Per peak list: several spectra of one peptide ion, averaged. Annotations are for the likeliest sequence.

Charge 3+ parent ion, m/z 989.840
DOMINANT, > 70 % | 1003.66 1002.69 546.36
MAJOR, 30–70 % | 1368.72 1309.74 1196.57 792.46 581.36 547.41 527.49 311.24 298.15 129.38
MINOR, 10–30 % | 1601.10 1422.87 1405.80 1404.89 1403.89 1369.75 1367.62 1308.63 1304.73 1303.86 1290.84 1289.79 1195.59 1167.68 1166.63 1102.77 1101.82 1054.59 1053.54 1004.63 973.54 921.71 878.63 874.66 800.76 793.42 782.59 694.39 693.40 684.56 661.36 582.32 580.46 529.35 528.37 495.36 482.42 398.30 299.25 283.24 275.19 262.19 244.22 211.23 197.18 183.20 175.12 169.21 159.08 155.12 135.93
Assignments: y2 +KK at 275.19 | y7 at 792.46 | y9 +PI at 1002.69 | y10 +V at 1101.82 | y12 +ST at 1289.79 | y13 +N at 1403.89 | y15++ +PV at 800.76 | b2 +HC[Carbamidomethyl] at 298.15 | b5 +PN[Deamidated]A at 581.36 | b12 at 1368.72 | b16-H2O++ at 874.66 | b5 iso1 at 582.32 | b12 iso1 at 1369.75 | y13 iso1 at 1404.89
ID: HC[Carbamidomethyl]PN[Deamidated]ALVNM[Oxidation]ISNPVNSTVPIAAEVFKK (confidence 0.55) / HC[Carbamidomethyl]PNALVNM[Oxidation]ISNPVN[Deamidated]STVPIAAEVFKK (confidence 0.30) / HC[Carbamidomethyl]PNALVNM[Oxidation]ISN[Deamidated]PVNSTVPIAAEVFKK (confidence 0.10)
The peaks do not settle the modification site.

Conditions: The sample under study is from Zea mays. MS2 fragmentation method: HCD. The fragment scans are low resolution (about ±0.5 m/z).